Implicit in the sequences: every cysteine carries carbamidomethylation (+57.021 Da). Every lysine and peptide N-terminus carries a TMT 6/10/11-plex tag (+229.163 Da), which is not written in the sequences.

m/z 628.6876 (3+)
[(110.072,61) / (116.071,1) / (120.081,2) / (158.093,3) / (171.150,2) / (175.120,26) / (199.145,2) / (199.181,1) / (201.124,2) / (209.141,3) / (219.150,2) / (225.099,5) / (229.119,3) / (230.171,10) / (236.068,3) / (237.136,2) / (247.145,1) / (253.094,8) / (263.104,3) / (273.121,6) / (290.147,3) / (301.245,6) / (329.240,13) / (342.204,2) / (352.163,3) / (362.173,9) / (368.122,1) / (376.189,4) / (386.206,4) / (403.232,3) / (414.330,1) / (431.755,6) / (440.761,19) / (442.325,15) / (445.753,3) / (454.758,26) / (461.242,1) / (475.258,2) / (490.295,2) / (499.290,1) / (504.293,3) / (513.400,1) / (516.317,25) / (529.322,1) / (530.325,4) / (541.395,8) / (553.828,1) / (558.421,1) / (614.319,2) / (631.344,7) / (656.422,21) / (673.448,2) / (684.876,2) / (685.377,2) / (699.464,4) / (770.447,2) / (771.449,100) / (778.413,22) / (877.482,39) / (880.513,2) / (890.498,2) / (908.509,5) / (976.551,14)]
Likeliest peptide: VLVDDHVVFDLLDR, 0.99
Elemental formula: C83[13C]4H139N20[15N]O25; Calculated monoisotopic mass: 1883.0356 Da; Error: +2.9 ppm; Matched intensity: 91%; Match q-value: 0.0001; From protein: ATPase (Dhaf_3829, B8FRT5)
Fragment ions:
ion	m/z
immonium H	110.072
immonium F	120.081
y1-NH3	158.093
int(VV-CO)	171.150
y1	175.120
int(VV)	199.145
int(DL-CO)	201.124
int(HV-CO)	209.141
int(VF-CO)	219.150
int(DH-CO)	225.099
int(DL)	229.119
tag ion	230.171
int(HV)	237.136
int(VF)	247.145
int(DH)	253.094
int(FD)	263.104
y2-NH3	273.121
y2	290.147
a1	301.245
b1	329.240
int(DLL)	342.204
int(DHV)	352.163
int(VFD)	362.173
int(DDH)	368.122
int(FDL)	376.189
y3-NH3	386.206
y3	403.232
a2	414.330
b2	442.325
b6-H2O^2	445.753
b6^2	454.758
int(VVFD)	461.242
int(VFDL)	475.258
y4-NH3	499.290
b7^2	504.293
a3	513.400
y4	516.317
b3	541.395
b8^2	553.828
y5-NH3	614.319
y5	631.344
b4	656.422
b10^2	684.876
b10^2 M+1	685.377
b5	771.449
y6	778.413
y7	877.482
a6	880.513
b6-H2O	890.498
b6	908.509
y8	976.551

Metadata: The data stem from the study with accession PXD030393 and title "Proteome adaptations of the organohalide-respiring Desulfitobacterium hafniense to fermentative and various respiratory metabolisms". In terms of species, the sample is from Desulfitobacterium hafniense DCB-2. Recorded for this sample: strain: DCB-2; material: cells; extract: OFF-Gel peptide fraction; fraction: 01. The peptides result from digestion with trypsin. These are HCD spectra acquired on Orbitrap Fusion Lumos.